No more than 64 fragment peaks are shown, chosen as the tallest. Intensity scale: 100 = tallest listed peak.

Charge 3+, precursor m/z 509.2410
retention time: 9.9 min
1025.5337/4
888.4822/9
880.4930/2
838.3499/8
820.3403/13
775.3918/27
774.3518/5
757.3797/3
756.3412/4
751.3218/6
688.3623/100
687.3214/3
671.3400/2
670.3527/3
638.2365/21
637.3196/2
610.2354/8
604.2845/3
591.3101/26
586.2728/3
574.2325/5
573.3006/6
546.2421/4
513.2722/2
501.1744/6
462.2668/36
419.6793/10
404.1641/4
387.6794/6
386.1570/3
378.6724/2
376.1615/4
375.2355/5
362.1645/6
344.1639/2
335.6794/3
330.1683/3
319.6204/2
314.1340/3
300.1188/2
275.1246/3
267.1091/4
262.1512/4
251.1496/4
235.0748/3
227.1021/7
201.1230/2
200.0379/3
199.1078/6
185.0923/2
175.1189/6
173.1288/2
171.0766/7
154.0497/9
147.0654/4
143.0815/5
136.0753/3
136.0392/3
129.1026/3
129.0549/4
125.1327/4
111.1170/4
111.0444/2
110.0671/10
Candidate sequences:
#1 SM(+15.99)EHHLSPESLSR | 99%
PTMs: oxidation on M2
Precursor error: +1.4 ppm
Protein: aromatic-amino-acid transaminase (SMACR_04612, A0A8S9A1H6)
Precursor neutral mass: 1524.701 Da
Order not shown by the fragments: S1-M2, E3-H4
Peak assignments:
m/z 688.3623: y6
m/z 462.2668: y4
m/z 775.3918: y7
m/z 591.3101: y5
m/z 638.2365: b5
m/z 820.3403: b7-H2O
m/z 419.6793: b7^2
m/z 888.4822: y8
m/z 838.3499: b7
m/z 171.0766: b2-CH4SO
m/z 227.1021: internal-PE
m/z 199.1078: internal-PE-CO
m/z 751.3218: b6
m/z 573.3006: y5-H2O
m/z 175.1189: y1
m/z 501.1744: b4
m/z 774.3518: b7-CH4SO
m/z 574.2325: b5-CH4SO
m/z 375.2355: y3
m/z 267.1091: internal-EH
m/z 1025.5337: y9
m/z 376.1615: b6^2
m/z 262.1512: y2
m/z 251.1496: internal-HL
m/z 670.3527: y6-H2O
m/z 235.0748: b2
m/z 314.1340: internal-SPE
m/z 757.3797: y7-H2O
m/z 335.6794: y6-H2O^2
m/z 275.1246: internal-HH
m/z 330.1683: internal-ESL
m/z 687.3214: b6-CH4SO
m/z 319.6204: b5^2
m/z 513.2722: y9^2
m/z 671.3400: y6-NH3
m/z 185.0923: internal-SP
m/z 300.1188: b3-CH4SO
m/z 173.1288: internal-LS-CO
m/z 637.3196: y11-H2O^2
m/z 201.1230: internal-LS

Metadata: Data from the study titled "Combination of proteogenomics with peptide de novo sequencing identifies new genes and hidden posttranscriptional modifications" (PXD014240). The origin of the sample is Sordaria macrospora. Protein digestion was performed with trypsin.